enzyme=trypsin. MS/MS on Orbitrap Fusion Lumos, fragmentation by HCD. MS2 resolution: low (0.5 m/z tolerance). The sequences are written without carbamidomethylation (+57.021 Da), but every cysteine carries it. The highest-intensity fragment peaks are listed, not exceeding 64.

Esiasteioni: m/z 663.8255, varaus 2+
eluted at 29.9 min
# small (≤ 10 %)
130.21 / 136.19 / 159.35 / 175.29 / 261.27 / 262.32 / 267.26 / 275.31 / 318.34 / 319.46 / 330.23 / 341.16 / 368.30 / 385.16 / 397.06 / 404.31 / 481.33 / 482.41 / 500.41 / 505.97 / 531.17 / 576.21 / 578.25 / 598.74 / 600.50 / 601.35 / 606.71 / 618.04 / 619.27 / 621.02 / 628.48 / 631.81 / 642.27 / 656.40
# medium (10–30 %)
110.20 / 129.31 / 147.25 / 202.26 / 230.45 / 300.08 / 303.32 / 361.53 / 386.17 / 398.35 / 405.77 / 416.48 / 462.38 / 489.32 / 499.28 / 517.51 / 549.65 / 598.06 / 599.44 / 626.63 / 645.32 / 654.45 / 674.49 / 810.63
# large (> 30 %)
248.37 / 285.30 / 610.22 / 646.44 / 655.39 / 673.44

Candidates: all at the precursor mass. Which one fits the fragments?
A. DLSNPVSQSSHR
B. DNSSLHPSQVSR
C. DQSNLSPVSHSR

B; DNSSLHPSQVSR.

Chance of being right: 99%
Fragment assignments: 175.29 is y1 | 361.53 is y3 | 673.44 is y6 | 810.63 is y7 | 505.97 is y9++ | 549.65 is y10++ | 606.71 is y11++ | 230.45 is b2 | 404.31 is b4 | 517.51 is b5 | 654.45 is b6 | 202.26 is a2 | 489.32 is y4 or a5 | 110.20 is imm(H) | 674.49 is y6 isotope